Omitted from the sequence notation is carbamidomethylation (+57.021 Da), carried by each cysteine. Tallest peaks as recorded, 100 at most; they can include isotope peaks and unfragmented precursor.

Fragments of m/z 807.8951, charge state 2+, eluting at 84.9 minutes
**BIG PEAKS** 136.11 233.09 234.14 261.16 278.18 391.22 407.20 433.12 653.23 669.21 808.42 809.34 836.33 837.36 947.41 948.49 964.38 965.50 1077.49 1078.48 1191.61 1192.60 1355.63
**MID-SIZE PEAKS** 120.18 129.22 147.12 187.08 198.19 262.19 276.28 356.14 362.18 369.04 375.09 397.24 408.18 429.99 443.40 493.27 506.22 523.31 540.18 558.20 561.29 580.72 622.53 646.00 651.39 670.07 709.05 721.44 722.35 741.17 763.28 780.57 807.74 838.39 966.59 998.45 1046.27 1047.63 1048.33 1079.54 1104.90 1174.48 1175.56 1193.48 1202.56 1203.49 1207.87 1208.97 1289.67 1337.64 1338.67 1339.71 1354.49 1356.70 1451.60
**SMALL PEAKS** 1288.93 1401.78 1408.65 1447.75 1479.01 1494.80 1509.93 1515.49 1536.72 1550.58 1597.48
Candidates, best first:
#1 FLYNLQDTNVMEK, 0.99
Chemical formula: C72H111N17O23S; Precursor error: -0.2 ppm; Intensity explained: 37%; Bond coverage: 10 of 12
Peaks accounted for: 136.11 imm(Y) | 147.12 y1+ | 233.09 a2+ | 261.16 b2+ | 407.20 y3+ | 506.22 y4+ | 651.39 b5+ | 721.44 y6+ | 836.33 y7+ | 837.36 y7+ M+1 | 947.41 y8-NH3+ | 964.38 y8+ | 1077.49 y9+ | 1078.48 y9+ M+1 | 1174.48 y10-NH3+ | 1191.61 y10+ | 1339.71 b11+ | 1354.49 y11+ | 1451.60 b12-NH3+

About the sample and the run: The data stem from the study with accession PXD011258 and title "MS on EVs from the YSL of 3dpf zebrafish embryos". The origin of the sample is Danio rerio. Recorded for this sample: material: extracellular vesicles. Digestion enzyme: trypsin. Fragment spectra were generated by HCD and measured on LTQ Orbitrap. Expect fragment mass errors of up to 0.5 m/z.